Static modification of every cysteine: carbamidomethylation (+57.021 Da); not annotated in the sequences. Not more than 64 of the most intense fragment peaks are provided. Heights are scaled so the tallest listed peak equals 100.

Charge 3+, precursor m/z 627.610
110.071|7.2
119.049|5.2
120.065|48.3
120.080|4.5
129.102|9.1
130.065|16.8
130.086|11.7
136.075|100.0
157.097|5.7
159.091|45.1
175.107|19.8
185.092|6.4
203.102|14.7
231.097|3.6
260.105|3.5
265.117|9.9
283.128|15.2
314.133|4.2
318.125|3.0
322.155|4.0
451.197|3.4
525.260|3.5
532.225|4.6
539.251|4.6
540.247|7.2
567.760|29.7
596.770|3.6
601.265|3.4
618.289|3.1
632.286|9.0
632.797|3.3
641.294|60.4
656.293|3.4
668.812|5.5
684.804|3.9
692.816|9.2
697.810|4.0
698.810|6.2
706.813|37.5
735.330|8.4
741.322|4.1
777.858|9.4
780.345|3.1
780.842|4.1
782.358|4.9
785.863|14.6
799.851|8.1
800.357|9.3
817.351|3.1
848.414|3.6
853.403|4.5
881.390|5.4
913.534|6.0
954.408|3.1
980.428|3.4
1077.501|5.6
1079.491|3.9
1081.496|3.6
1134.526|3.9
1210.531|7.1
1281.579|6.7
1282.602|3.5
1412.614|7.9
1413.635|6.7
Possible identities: {"TTEEALHASHGFMWYT": 0.99}
Modifications: none
Intensity explained: 71%
Backbone bonds with an ion: 10 of 15
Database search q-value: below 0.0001
Protein's organism: Homo sapiens
Measured neutral mass: 1879.808 Da
Labelled peaks:
110.07 → imm H
120.07 → y1+
120.08 → imm F
136.08 → imm Y
159.09 → imm W
175.11 → a2+
185.09 → b2-H2O+
203.10 → b2+
231.10 → int TE
265.12 → y2-H2O+
283.13 → y2+
314.13 → b3-H2O+
318.13 → int MW
451.20 → y3-H2O+
532.23 → b5+
539.25 → b10++
567.76 → b11++
632.29 → b12-H2O++
641.29 → b12++
697.81 → b13-H2O++
706.81 → b13++
782.36 → b7+
799.85 → b14++
800.36 → b14++ M+1
853.40 → b8+
881.39 → b15++
1077.50 → b10+
1134.53 → b11+
1281.58 → b12+
1412.61 → b13+

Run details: Sample organism: Homo sapiens. Sample details: material: colon biopsy tissue; clinical group: severe ulcerative colitis; treatment: none (no infliximab history). Proteolysis was carried out with trypsin. MS instrument: Orbitrap Exploris 480 | fragmentation: HCD.